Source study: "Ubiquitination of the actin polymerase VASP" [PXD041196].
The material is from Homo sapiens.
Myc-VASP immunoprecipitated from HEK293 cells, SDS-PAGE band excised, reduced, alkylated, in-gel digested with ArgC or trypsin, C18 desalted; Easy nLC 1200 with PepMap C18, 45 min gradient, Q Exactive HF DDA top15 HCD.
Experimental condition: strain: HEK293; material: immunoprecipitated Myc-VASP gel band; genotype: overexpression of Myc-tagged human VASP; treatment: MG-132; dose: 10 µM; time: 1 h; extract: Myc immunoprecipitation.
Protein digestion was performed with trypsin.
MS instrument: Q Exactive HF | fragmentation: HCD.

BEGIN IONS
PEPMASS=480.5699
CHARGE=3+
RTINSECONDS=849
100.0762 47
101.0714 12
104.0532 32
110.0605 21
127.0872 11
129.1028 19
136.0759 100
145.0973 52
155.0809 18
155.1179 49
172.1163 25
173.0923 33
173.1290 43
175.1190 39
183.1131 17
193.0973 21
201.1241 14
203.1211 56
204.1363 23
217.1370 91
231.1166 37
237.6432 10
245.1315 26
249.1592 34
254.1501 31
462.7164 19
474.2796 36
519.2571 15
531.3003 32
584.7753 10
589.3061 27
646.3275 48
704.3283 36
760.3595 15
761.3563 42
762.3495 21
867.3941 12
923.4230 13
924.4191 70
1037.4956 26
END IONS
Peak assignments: 175.1190 -> y1 +R; 474.2796 -> y4 +GNK; 237.6432 -> y4^2+; 646.3275 -> y5 +D(+57.02); 761.3563 -> y6 +D; 924.4191 -> y7 +Y; 462.7164 -> y7^2+; 1037.4956 -> y8 +L; 519.2571 -> y8^2+; 584.7753 -> y9^2+ +M; 173.0923 -> b2 +AT; 155.0809 -> b2-H2O; 254.1501 -> b3-H2O; 145.0973 -> a2; 173.1290 -> int(TV-CO); 183.1131 -> int(TV-H2O); 201.1241 -> int(TV); 203.1211 -> int(VM-CO); 217.1370 -> int(ML-CO); 231.1166 -> int(VM); 245.1315 -> int(ML); 104.0532 -> M immonium; 136.0759 -> Y immonium
Potential peptides:
1. ATVMLYDD(+57.02)GNKR - 35%
2. ATVMLYDDGNK(+57.02)R - 25%
3. ATVMLYD(+57.02)DGNKR - 15%
Too few site-determining ions to place the modification firmly.